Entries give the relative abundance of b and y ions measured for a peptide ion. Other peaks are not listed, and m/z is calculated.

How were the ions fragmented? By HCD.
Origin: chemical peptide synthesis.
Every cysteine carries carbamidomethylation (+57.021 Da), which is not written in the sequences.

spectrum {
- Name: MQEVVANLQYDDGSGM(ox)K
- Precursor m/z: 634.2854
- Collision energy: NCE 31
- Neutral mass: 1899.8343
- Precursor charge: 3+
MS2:
147.113 ... 879 y1; 260.106 ... 491 b2; 294.148 ... 177 y2;
351.170 ... 144 y3; 438.202 ... 147 y4; 444.674 ... 80 y8++;
488.217 ... 1000 b4; 495.223 ... 471 y5; 565.245 ... 16 y10++;
587.286 ... 628 b5; 610.250 ... 378 y6; 622.267 ... 55 y11++;
658.323 ... 420 b6; 725.277 ... 732 y7; 772.366 ... 438 b7;
821.375 ... 96 y15++; 885.450 ... 159 b8; 888.340 ... 819 y8;
1013.508 ... 11 b9; 1016.399 ... 194 y9; 1129.483 ... 28 y10;
1243.526 ... 15 y11
}

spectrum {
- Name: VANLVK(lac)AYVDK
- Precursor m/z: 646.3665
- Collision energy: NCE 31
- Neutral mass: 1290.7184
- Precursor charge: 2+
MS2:
147.113 ... 483 y1; 171.113 ... 916 b2; 262.140 ... 405 y2;
285.156 ... 939 b3; 361.208 ... 303 y3; 398.240 ... 252 b4;
447.750 ... 53 y7++; 466.266 ... 6 b8++; 497.308 ... 44 b5;
504.292 ... 61 y8++; 524.271 ... 315 y4; 561.314 ... 122 y9++;
595.309 ... 402 y5; 697.424 ... 67 b6; 768.461 ... 31 b7;
795.425 ... 1000 y6; 894.493 ... 992 y7; 931.525 ... 18 b8;
1007.577 ... 342 y8; 1030.593 ... 16 b9; 1121.620 ... 347 y9;
1145.620 ... 8 b10; 1192.657 ... 119 y10
}

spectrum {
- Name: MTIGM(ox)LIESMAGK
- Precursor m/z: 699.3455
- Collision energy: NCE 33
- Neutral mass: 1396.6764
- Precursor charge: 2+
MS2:
147.113 ... 549 y1; 204.134 ... 540 y2; 233.095 ... 829 b2;
275.171 ... 652 y3; 403.201 ... 160 b4; 406.212 ... 374 y4;
493.244 ... 790 y5; 622.286 ... 999 y6; 735.371 ... 914 y7;
848.455 ... 526 y8; 995.490 ... 113 y9; 1052.511 ... 1000 y10;
1165.596 ... 157 y11; 1266.643 ... 158 y12
}

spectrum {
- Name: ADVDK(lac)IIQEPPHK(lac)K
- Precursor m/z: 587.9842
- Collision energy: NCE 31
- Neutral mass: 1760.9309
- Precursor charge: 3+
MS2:
147.113 ... 487 y1; 187.071 ... 330 b2; 286.140 ... 190 b3;
291.174 ... 87 y4++; 301.145 ... 196 b5++; 339.700 ... 446 y5++;
347.229 ... 265 y2; 404.222 ... 113 y6++; 468.251 ... 67 y7++;
524.793 ... 131 y8++; 581.335 ... 379 y9++; 581.341 ... 379 y4;
601.283 ... 203 b5; 678.393 ... 1000 y5; 681.393 ... 107 y10++;
708.362 ... 9 b12++; 714.367 ... 130 b6; 738.906 ... 110 y11++;
788.441 ... 61 y12++; 807.436 ... 287 y6; 827.451 ... 40 b7;
845.954 ... 9 y13++; 935.495 ... 321 y7; 955.509 ... 10 b8;
1048.579 ... 331 y8; 1084.552 ... 26 b9; 1161.663 ... 67 y9
}

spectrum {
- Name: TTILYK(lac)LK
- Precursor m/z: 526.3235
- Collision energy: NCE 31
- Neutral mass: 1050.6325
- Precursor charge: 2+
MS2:
147.113 ... 131 y1; 203.103 ... 626 b2; 260.197 ... 162 y2;
312.192 ... 13 y4++; 316.187 ... 132 b3; 368.734 ... 11 y5++;
425.276 ... 24 y6++; 429.271 ... 23 b4; 460.313 ... 364 y3;
623.376 ... 839 y4; 736.460 ... 1000 y5; 792.450 ... 3 b6;
849.544 ... 752 y6; 905.534 ... 2 b7; 950.592 ... 68 y7
}